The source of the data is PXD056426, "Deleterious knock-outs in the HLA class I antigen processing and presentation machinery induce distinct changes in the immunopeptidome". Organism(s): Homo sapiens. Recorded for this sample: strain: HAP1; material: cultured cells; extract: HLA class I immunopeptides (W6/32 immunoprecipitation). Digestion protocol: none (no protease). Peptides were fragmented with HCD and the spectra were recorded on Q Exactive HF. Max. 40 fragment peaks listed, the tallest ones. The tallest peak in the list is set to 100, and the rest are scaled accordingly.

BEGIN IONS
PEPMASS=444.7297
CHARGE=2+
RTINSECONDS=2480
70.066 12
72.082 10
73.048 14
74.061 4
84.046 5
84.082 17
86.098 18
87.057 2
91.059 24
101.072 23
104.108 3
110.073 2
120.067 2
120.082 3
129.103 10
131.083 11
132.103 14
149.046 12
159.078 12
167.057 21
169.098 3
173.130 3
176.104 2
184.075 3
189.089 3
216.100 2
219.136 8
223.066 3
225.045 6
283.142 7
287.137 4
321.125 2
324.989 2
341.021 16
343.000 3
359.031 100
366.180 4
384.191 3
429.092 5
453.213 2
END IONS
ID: SAQPANTSL [95%]
Modified residues: none
Formula: C36H61N11O15
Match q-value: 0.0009
Source protein: Pumilio homolog 1 (PUM1, Q14671)
Residues: 665-673
Taxon: Homo sapiens
Neutral mass: 887.445 Da
Stretches of unproven order: S1-A2, A5-T7
Explained peaks: [(70.07, "immonium P"), (74.06, "immonium T"), (84.05, "immonium Q-17"), (86.10, "immonium L/I"), (87.06, "immonium N"), (101.07, "immonium Q"), (131.08, "a(2)"), (132.10, "y(1)"), (159.08, "b(2)"), (219.14, "y(2)"), (283.14, "int PAN"), (287.14, "b(3)"), (366.18, "b(4)-18"), (384.19, "b(4)")]